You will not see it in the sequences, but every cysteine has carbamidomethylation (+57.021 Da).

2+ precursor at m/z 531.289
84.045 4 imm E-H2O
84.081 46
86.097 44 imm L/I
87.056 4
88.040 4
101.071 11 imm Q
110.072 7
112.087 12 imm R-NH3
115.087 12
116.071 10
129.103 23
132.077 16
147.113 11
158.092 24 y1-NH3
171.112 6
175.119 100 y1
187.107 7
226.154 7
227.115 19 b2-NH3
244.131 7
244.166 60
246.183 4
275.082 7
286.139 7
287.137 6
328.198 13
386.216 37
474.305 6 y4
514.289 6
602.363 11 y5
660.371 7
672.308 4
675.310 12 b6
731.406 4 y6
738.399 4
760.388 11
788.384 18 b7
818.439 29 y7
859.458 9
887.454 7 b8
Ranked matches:
1. SRSEQSLVR | almost certain, 99%
Chemical formula: C42H76N16O16; Share of listed intensity explained: 48%; Neutral mass: 1060.563 Da

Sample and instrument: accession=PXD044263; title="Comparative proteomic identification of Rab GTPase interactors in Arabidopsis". The analysed material came from Arabidopsis thaliana. Recorded for this sample: strain: Col-0; material: roots; treatment: naphthyl acetic acid; dose: 5 µM; time: 3 days after treatment (17 days growth); medium: 0.3x Murashige and Skoog, 1% sucrose, liquid; extract: anti-GFP co-immunoprecipitation of crosslinked microsomes. Protease for the digest: trypsin. Spectra from Q Exactive.